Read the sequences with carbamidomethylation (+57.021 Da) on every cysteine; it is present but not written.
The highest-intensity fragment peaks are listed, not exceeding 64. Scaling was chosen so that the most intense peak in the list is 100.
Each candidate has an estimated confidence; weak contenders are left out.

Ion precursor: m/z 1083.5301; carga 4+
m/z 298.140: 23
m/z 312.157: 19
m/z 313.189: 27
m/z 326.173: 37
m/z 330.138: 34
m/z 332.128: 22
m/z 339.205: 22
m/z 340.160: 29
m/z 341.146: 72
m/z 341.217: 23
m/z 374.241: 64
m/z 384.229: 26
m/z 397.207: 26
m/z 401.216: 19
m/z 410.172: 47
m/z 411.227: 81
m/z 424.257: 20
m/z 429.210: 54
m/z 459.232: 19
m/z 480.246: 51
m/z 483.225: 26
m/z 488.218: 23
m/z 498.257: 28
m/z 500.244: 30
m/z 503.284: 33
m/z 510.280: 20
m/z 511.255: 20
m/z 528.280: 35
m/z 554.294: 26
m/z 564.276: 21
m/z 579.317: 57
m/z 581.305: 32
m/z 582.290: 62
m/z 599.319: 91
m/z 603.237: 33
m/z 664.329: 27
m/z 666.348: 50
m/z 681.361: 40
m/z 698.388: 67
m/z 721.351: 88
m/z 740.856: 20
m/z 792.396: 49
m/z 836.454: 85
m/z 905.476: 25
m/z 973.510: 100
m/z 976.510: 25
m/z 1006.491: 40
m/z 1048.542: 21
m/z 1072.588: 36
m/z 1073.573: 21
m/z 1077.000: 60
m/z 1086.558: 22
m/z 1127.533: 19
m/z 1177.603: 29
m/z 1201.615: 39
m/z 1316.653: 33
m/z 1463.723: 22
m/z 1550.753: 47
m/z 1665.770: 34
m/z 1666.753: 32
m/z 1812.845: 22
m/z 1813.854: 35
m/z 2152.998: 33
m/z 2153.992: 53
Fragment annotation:
mz,ion
374.24,y4
503.28,y5 +E
666.35,y6 +Y
836.45,y8 +GL
973.51,y9 +H
1072.59,y10 +V
1201.62,y11 +E
401.22,y11+++
1316.65,y12 +D
1463.72,y13 +F
1550.75,y14 +S
1665.77,y15 +D
1812.85,y16 +F
2153.00,y19 +PNE
1077.00,y19++
1127.53,y20++ +T
500.24,b5
599.32,b6 +V
698.39,b7 +V
528.28,y10-NH3++
483.23,b5-NH3
581.31,b6-H2O
582.29,b6-NH3
681.36,b7-NH3
1177.60,b12-H2O
313.19,int(NVV)
341.15,int(PNE)
410.17,int(FFD)
411.23,int(PALE)
429.21,int(VSQN)
488.22,int(PNEF)
498.26,int(PALES)
1813.85,y16 13C
2153.99,y19 13C
Proposed peptide: AVSQNVVPALESVFFDLNFTPNEFDSFDEVHGLYEGGIK 90%
Modifications: none; Precursor error: +3.8 ppm; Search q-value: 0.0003; Precursor neutral mass: 4330.091 Da

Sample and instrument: The proteins were cleaved with trypsin. Ions fragmented via HCD.